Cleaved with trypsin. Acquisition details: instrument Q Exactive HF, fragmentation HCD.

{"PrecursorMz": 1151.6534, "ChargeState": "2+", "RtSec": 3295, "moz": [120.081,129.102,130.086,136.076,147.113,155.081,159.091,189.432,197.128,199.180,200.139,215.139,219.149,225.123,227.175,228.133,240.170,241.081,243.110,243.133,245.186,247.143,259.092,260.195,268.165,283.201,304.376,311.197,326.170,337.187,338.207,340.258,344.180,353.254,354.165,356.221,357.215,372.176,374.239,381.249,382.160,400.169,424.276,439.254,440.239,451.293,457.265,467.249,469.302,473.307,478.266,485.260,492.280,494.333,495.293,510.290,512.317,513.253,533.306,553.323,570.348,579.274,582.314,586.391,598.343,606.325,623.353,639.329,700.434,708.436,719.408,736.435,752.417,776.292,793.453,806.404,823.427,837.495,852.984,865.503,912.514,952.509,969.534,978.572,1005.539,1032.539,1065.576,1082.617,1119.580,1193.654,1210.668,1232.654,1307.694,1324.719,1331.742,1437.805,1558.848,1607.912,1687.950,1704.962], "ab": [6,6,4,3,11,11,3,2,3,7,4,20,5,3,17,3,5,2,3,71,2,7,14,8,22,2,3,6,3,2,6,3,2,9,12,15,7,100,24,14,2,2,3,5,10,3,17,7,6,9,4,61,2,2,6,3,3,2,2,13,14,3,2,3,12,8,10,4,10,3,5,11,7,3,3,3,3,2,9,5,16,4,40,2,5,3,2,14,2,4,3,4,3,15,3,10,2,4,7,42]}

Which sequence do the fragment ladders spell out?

Taking the precursor at m/z 1151.6534 with its charge of 2+, we get a neutral mass of 2301.292 Da.

y series, read from the C-terminus, beginning at water plus a proton (19.018):
y1 147.113: +128.095 = K
y2 260.195: +113.082 = L/I
y3 374.239: +114.044 = N
y4 473.307: +99.068 = V
y5 586.391: +113.084 = L/I
y6 700.434: +114.043 = N
y8 912.514: +212.080 = a mass that would fit D + P
y9 969.534: +57.020 = G
y10 1082.617: +113.083 = L/I
y11 1210.668: +128.051 = Q
y12 1324.719: +114.051 = N
y13 1437.805: +113.086 = L/I
y15 1607.912: +170.107 = a mass that would fit A + V, or G + L/I
y16 1704.962: +97.050 = P
Intact peptide (MH+) less the final y ion: 597.34 = a stretch of undetermined residues

b series, N-terminal end first, starting from the mass of a proton (1.007):
b2 243.133: +242.126 = a mass that would fit E + L/I, or K + N
b3 372.176: +129.043 = E
b4 485.260: +113.084 = L/I
b5 598.343: +113.083 = L/I
b7 752.417: +154.074 = a mass that would fit G + P
b8 865.503: +113.086 = L/I

Joining the ladders at b 752.417 and y 1607.912: 57.02 = G

These singly charged ions give only part of the sequence: (242.126 Da)ELLPGLLNQLG(212.080 Da)NLVNLK. Each L may be isoleucine.

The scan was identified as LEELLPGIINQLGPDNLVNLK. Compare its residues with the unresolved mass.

LE accounts for the 242.126 gap (calc. 242.127).
PD accounts for the 212.080 gap (calc. 212.080).
The whole peptide comes to 2301.294 Da, against 2301.292 measured.

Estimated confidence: firm, 99%
Assignments:
147.113 y(1)+
260.195 y(2)+
374.239 y(3)+
473.307 y(4)+
586.391 y(5)+
700.434 y(6)+
912.514 y(8)+
969.534 y(9)+
1082.617 y(10)+
1210.668 y(11)+
1324.719 y(12)+
1437.805 y(13)+
719.408 y(13)++
1607.912 y(15)+
1704.962 y(16)+
852.984 y(16)++
243.133 b(2)+
372.176 b(3)+
485.260 b(4)+
598.343 b(5)+
752.417 b(7)+
865.503 b(8)+
129.102 y(1)-H2O+
130.086 y(1)-NH3+
357.215 y(3)-NH3+
952.509 y(9)-NH3+
1193.654 y(11)-NH3+
1307.694 y(12)-NH3+
225.123 b(2)-H2O+
354.165 b(3)-H2O+
467.249 b(4)-H2O+
215.139 a(2)+
344.180 a(3)+
457.265 a(4)+
570.348 a(5)+
155.081 internal PG
199.180 internal LL-CO
200.139 internal IN-CO
227.175 internal LL
228.133 internal IN
241.081 internal EE-H2O
243.110 internal NQ
259.092 internal EE
268.165 internal LPG
381.249 internal LLPG
495.293 internal PGIIN
623.353 internal PGIINQ